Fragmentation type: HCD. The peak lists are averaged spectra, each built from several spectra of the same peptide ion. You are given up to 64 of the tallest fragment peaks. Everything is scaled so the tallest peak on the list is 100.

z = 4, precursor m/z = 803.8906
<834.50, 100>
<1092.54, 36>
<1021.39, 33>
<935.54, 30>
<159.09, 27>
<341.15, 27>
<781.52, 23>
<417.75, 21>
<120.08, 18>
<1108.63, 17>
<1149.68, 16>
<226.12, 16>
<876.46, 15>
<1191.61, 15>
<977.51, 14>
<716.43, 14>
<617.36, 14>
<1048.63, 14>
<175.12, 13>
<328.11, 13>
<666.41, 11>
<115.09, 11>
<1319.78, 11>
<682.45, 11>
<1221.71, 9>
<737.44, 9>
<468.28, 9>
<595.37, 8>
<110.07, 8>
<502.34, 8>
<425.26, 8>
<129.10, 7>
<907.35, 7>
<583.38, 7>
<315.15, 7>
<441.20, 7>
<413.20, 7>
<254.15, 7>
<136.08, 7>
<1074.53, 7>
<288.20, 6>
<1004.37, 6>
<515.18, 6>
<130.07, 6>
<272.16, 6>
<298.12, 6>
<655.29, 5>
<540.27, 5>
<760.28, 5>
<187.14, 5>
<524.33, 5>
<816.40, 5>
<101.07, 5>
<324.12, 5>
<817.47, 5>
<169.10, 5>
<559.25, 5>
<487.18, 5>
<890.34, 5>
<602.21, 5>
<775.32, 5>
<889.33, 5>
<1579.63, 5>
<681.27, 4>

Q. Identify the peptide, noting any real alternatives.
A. MDMHSGTFNPQDFAWQGLTLTPAAAVHIR (99%)

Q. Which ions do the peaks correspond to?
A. 101.07 = imm. Q | 110.07 = imm. H | 120.08 = imm. F | 159.09 = imm. W | 169.10 = int PA | 175.12 = y1 | 226.12 = int PQ | 254.15 = int GLT-H2O | 272.16 = int GLT | 288.20 = y2 | 315.15 = int WQ | 341.15 = int PQD | 417.75 = y8 2+ | 425.26 = y3 | 468.28 = y9 2+ | 487.18 = a4 | 515.18 = b4 | 524.33 = y4 | 559.25 = int PQDFA | 595.37 = y5 | 602.21 = b5 | 666.41 = y6 | 681.27 = b12 2+ | 737.44 = y7 | 760.28 = b7 | 817.47 = y15 2+ | 834.50 = y8 | 889.33 = b8-H2O | 890.34 = b8-H2O iso1 | 907.35 = b8 | 935.54 = y9 | 1004.37 = b9-NH3 | 1021.39 = b9 | 1048.63 = y10 | 1149.68 = y11 | 1319.78 = y13 | 1579.63 = b14